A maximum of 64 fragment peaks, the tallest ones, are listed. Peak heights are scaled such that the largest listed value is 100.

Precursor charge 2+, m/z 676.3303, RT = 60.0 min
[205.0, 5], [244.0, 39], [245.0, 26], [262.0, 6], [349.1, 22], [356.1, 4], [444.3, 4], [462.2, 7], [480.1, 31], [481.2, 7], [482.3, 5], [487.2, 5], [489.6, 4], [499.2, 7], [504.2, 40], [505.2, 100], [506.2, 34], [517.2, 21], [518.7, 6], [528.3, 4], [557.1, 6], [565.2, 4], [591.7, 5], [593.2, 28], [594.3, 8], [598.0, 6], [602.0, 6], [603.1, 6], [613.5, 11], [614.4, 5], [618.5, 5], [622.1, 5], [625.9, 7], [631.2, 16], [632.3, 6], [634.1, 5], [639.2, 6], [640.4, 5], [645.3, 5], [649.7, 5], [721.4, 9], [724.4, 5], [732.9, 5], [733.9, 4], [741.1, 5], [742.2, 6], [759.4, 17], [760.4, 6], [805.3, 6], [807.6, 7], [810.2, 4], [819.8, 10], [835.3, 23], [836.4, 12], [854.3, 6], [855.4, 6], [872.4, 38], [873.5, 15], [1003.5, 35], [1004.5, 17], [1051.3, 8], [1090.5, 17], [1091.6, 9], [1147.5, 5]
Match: TKSTVNQIMSGGE, 0.99
Chemical formula: C54H94N16O22S; Error: +0.8 ppm; Matched intensity: 53%; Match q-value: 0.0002; Source protein: Actin cytoskeleton-regulatory complex protein sla1 (sla1, O13736); Location: 872-884; Species: Schizosaccharomyces pombe; Observed mass: 1350.646 Da; Order not shown by the fragments: K2-V5, G12-E13
Assignments:
y2	205.0
y3-H2O	244.0
y3	262.0
y4	349.1
y5-H2O	462.2
y5	480.1
y5 isotope	481.2
b5-H2O	499.2
b5	517.2
y6	593.2
y6 isotope	594.3
y12++	625.9
b6	631.2
b6 isotope	632.3
y7	721.4
b7	759.4
b7 isotope	760.4
y8	835.3
y8 isotope	836.4
b8-H2O	854.3
b8-NH3	855.4
b8	872.4
b8 isotope	873.5
b9	1003.5
b9 isotope	1004.5
b10	1090.5
b10 isotope	1091.6
b11	1147.5

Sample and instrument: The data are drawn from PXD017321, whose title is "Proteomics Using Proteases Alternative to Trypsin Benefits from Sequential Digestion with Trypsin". organism=Schizosaccharomyces pombe OY26. Sample details: strain: oy26; material: whole cell lysate; extract: in-gel digest with GluC. The sample was digested using Glu-C. Instrument: LTQ Orbitrap Elite, CID. Low-resolution MS/MS; allow 0.5 m/z on fragment masses.